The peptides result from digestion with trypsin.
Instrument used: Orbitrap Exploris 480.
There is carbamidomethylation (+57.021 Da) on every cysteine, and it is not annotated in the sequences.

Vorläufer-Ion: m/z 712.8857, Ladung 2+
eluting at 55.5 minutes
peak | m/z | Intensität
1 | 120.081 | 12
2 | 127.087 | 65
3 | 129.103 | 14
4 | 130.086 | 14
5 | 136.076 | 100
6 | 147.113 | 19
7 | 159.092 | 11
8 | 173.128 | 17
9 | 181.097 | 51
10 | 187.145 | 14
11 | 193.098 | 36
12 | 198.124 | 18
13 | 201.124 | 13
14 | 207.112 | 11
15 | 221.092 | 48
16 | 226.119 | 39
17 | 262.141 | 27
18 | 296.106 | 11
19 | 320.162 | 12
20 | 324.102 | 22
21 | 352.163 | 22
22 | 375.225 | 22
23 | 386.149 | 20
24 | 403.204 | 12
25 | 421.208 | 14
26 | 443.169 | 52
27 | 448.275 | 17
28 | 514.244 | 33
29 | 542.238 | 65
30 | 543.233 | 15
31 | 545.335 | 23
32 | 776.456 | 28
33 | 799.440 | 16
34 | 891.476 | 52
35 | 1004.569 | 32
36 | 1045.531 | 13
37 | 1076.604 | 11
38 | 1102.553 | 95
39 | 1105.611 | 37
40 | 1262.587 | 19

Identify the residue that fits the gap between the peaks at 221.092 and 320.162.
Between the peaks lies a gap of 99.070, matching valine (V), for which the residue mass is 99.068.

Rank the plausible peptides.
GYVTLDGASLTVTK (almost certain)

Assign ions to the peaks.
129.103 y1-H2O | 130.086 y1-NH3 | 136.076 imm(Y) | 147.113 y1 | 193.098 a2 | 221.092 b2 | 320.162 b3 | 403.204 b4-H2O | 421.208 b4 | 448.275 y4 | 776.456 y8 | 891.476 y9 | 1004.569 y10 | 1105.611 y11

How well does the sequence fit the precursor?
Theory gives m/z 712.8852; the error is then +0.7 ppm.